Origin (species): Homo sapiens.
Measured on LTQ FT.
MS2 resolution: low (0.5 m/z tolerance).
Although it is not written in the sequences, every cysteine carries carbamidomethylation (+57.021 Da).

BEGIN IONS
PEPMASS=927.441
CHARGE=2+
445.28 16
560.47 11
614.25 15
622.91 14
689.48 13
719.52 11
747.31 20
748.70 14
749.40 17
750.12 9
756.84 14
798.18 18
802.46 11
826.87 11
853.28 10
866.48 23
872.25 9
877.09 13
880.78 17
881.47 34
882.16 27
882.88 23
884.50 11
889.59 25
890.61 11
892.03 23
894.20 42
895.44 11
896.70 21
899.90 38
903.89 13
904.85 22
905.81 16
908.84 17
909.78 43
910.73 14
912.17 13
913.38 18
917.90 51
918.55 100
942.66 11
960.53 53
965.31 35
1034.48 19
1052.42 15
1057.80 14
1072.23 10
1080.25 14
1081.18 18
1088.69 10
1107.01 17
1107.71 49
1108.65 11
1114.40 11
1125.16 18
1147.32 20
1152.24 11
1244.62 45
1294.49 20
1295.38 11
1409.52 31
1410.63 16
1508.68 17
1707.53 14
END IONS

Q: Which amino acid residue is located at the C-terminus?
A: Lysine [K].

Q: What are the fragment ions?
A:
y4+	445.28
y5+	560.47
y11++	622.91
y6+	689.48
b6+	747.31
y7+	802.46
a7+	866.48
y8+	889.59
y8+ M+1	890.61
b7+	894.20
precursor-H2O++	918.55
y9+	960.53
b8+	965.31
b9-H2O+	1034.48
b9+	1052.42
y10+	1107.71
y10+ M+1	1108.65
y11+	1244.62
b11+	1294.49
b11+ M+1	1295.38
b12+	1409.52
b12+ M+1	1410.63
b13+	1508.68

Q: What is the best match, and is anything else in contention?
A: [Ammonia-loss]-QYTSFHFASLEDVQAK
Confidence in the match: near certain, 99%

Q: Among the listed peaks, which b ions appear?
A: b6, b7, b8, b9, b11, b12 and b13.

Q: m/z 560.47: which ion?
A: m/z 560.47 is y5+: the last 5 residues (DVQAK), charge 1+.